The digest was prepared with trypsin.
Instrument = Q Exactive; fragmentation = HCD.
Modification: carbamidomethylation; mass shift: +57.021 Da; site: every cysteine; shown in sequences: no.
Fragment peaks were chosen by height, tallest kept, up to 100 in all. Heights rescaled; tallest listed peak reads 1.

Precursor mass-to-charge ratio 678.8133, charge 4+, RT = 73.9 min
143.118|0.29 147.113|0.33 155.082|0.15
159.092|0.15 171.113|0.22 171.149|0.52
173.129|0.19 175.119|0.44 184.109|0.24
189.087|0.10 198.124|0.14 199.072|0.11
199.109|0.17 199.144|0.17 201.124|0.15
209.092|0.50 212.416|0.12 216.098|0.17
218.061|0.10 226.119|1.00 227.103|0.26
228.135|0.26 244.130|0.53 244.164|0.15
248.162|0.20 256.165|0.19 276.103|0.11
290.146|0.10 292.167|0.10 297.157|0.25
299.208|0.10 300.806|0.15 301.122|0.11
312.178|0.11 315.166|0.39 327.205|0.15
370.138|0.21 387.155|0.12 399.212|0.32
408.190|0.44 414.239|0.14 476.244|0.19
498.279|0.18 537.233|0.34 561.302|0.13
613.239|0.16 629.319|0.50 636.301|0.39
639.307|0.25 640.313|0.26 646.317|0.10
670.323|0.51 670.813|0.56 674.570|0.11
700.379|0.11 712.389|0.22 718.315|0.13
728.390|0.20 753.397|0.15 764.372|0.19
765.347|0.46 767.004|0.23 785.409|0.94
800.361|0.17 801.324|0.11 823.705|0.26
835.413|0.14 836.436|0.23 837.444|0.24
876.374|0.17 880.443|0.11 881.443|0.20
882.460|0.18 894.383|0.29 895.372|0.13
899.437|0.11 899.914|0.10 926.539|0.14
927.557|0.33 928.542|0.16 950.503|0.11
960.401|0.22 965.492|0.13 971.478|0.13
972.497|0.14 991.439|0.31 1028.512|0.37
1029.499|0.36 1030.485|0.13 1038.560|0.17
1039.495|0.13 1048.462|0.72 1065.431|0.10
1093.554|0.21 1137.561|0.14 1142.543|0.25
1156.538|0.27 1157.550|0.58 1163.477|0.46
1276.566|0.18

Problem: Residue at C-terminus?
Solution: K (lysine).

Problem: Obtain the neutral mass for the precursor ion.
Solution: 2711.224 Da = 4 × (m/z − 1.00728).

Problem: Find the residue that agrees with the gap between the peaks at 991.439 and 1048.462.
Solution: The match is glycine (G): gap 57.023, residue mass 57.021.

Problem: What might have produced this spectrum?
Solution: DKAVFGCHETYKLDGPEEVECTK
Conf.: 99%

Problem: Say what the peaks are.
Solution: 147.113 -> y(1); 248.162 -> y(2); 408.190 -> y(3); 537.233 -> y(4); 636.301 -> y(5); 765.347 -> y(6); 894.383 -> y(7); 991.439 -> y(8); 1048.462 -> y(9); 1163.477 -> y(10); 1276.566 -> y(11); 767.004 -> y(19)+++; 823.705 -> y(21)+++; 244.130 -> b(2); 315.166 -> b(3); 414.239 -> b(4); 561.302 -> b(5); 876.374 -> y(7)-H2O; 226.119 -> b(2)-H2O; 227.103 -> b(2)-NH3; 297.157 -> b(3)-H2O; 199.109 -> b(4)-NH3++; 299.208 -> internal KAV

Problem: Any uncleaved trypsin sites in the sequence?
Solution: Uncut after K2 and K12; total 2.

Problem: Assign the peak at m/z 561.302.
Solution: The ion b(5) accounts for m/z 561.302: the first 5 residues (DKAVF), charge 1+.

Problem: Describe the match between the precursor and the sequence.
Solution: Theoretical m/z 678.8125; mass error +1.2 ppm.

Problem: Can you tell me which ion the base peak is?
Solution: The ion b(2)-H2O gives the peak at m/z 226.119; it corresponds to the first 2 residues (DK), charge 1+ after loss of water.